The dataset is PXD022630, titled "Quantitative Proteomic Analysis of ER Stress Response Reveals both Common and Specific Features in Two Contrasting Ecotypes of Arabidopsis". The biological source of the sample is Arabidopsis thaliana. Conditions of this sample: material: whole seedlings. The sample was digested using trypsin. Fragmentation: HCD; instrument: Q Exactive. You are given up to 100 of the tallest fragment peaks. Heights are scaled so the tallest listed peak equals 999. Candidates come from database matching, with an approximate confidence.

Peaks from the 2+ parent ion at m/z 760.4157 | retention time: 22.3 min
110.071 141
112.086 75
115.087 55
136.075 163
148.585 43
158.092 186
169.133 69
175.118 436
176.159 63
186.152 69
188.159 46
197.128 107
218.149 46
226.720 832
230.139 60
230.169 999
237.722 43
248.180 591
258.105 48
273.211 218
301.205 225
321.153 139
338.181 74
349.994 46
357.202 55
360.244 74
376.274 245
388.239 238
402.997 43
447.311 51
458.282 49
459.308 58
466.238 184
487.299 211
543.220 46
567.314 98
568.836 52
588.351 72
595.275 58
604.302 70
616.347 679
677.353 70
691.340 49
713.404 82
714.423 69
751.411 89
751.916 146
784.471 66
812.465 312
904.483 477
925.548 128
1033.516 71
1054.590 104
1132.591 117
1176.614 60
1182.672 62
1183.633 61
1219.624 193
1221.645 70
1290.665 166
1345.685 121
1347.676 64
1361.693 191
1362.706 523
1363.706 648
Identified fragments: y1 +R 175.118; y2 +Y 338.181; y3 +Q 466.238; y4 +E 595.275; y7 +PVL 904.483; y8 +E 1033.516; y9 +V 1132.591; y10 +S 1219.624; b1 +[+229.1629]-A 301.205; b2 +S 388.239; b3 +V 487.299; b4 +E 616.347; b5 +P 713.404; b6 +V 812.465; b7 +L 925.548; b8 +E 1054.590; y1-NH3 158.092; y2-NH3 321.153; y5-NH3 691.340; a1 273.211; a2 360.244; a3 459.308; a4 588.351; a6 784.471; precursor-H2O^2 751.411; internal PV-CO 169.133; internal PV 197.128; internal EQ 258.105; internal PVLEQ 567.314; immonium R-NH3 112.086; immonium Y 136.075; intact tag 230.169; precursor-H2O^2 iso1 751.916
Likeliest peptide: [+229.1629]-ASVEPVLEQYR
How sure: 0.99
Could also be: nothing close
Modified residues: a TMT 6/10/11-plex tag on the N-terminus
Molecular formula: C65[13C]4H111N16[15N]O21
Error: -5.0 ppm
Backbone bonds with an ion: 10 of 10
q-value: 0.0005
Observed mass: 1518.817 Da
Order not shown by the fragments: none